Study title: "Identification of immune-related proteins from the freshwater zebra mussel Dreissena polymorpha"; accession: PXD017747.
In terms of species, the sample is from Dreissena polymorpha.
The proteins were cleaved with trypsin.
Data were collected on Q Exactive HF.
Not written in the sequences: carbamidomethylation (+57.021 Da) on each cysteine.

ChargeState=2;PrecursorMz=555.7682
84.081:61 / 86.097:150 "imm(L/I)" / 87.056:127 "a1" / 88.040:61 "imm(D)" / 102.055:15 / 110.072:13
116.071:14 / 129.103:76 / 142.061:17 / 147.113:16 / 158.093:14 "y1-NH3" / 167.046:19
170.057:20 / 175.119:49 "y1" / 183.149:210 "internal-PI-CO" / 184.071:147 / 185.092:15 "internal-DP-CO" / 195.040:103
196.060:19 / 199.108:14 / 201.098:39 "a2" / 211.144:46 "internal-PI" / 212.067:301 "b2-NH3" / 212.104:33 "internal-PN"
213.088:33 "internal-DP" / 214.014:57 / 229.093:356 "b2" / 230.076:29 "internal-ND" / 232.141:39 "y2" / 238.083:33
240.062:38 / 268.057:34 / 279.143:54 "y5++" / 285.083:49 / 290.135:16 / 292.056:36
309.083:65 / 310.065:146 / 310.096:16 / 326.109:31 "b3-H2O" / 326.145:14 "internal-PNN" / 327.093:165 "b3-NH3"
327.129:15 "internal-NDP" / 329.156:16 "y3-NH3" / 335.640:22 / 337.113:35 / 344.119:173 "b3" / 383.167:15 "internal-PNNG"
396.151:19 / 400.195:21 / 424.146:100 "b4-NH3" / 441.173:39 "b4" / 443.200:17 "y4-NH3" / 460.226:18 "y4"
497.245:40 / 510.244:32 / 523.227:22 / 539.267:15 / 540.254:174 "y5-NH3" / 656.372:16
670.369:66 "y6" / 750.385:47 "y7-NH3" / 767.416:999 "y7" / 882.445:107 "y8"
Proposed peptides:
1) NNDPIPNNGR | 0.99
Modified residues: none; Theoretical neutral mass: 1109.5214 Da; Error: +0.4 ppm; Explained intensity: 74%; Protein: Peroxidasin (DPMN_039541, A0A9D4CW58); Residues: 13-22; Measured neutral mass: 1109.522 Da; Residues the ladder does not order: none